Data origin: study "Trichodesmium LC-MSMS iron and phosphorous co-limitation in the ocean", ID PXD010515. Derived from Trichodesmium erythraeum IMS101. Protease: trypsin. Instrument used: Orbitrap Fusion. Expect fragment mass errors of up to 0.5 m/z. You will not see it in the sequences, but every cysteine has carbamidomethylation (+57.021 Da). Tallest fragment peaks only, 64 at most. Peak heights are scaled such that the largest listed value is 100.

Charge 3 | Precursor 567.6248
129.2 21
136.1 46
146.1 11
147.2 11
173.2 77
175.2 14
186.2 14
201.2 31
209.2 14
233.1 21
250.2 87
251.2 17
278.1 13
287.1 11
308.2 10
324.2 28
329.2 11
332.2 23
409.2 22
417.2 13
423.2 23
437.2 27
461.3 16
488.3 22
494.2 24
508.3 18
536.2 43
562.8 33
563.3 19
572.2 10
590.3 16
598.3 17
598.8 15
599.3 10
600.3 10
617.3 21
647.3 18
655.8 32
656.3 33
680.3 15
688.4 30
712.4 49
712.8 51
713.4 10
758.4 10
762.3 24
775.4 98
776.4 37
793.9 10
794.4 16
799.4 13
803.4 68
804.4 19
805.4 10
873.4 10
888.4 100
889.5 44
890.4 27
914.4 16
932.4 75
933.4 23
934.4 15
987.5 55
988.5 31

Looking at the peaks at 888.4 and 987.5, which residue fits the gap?
The spacing of 99.1 matches valine (V), whose residue mass is 99.1.

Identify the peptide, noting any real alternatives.
NYLDAHVIGQEEGKK - 99%

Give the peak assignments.
imm(Y) = 136.1; y1+ = 147.2; a2+ = 250.2; b2+ = 278.1; y3+ = 332.2; y4+ = 461.3; b4-H2O+ = 488.3; y9++ = 494.2; y10++ = 562.8; y5-H2O+ = 572.2; y5+ = 590.3; y11++ = 598.3; y12++ = 656.3; y13++ = 712.8; y7+ = 775.4; y7+ iso1 = 776.4; y14++ = 794.4; y8+ = 888.4; y8+ iso1 = 889.5; y9+ = 987.5; y9+ iso1 = 988.5

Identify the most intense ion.
At m/z 888.4: y8+, corresponding to the last 8 residues (IGQEEGKK), charge 1+.